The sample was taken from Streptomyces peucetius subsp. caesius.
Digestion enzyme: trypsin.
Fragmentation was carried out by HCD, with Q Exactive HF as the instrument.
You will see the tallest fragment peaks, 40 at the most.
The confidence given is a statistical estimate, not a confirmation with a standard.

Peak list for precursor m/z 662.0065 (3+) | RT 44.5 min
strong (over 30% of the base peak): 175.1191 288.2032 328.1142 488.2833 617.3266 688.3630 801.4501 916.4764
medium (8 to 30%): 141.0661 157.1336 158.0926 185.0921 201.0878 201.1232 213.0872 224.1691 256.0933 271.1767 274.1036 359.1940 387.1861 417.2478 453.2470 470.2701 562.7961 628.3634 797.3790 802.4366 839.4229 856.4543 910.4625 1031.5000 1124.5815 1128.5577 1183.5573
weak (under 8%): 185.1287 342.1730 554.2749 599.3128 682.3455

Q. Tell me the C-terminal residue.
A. R, arginine.

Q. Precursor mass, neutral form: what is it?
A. Mass (neutral) 1982.998 Da, computed as (m/z − 1.00728) × 3.

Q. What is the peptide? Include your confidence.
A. GTDIKLGGNPDDLAEAELR [0.99]

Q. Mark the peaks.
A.
688.3630 → y6+
617.3266 → y5+
488.2833 → y4+
288.2032 → y2+
328.1142 → PDD internal
175.1191 → y1+
916.4764 → y8+
801.4501 → y7+
213.0872 → PD internal
856.4543 → b9+
256.0933 → b3-H2O+
1183.5573 → b12+
274.1036 → b3+
359.1940 → a4+
417.2478 → y3+
628.3634 → b6+
1031.5000 → y9+
141.0661 → b2-H2O+
201.0878 → AE internal
470.2701 → y4-H2O+
1128.5577 → y10+
157.1336 → LA-CO internal
185.0921 → PD-CO internal
158.0926 → y1-NH3+
387.1861 → b4+
271.1767 → y2-NH3+
839.4229 → b9-NH3+
599.3128 → y5-H2O+
185.1287 → LA internal

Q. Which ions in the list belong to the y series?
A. y1, y2, y3, y4, y5, y6, y7, y8, y9 and y10.

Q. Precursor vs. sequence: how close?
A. theoretical_mz=662.0042; error=+3.4 ppm.

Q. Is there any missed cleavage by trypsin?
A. 1 left uncut: after K5.

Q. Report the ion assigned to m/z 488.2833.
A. The peak at m/z 488.2833 is the ion y4+, which here means the last 4 residues (AELR), charge 1+.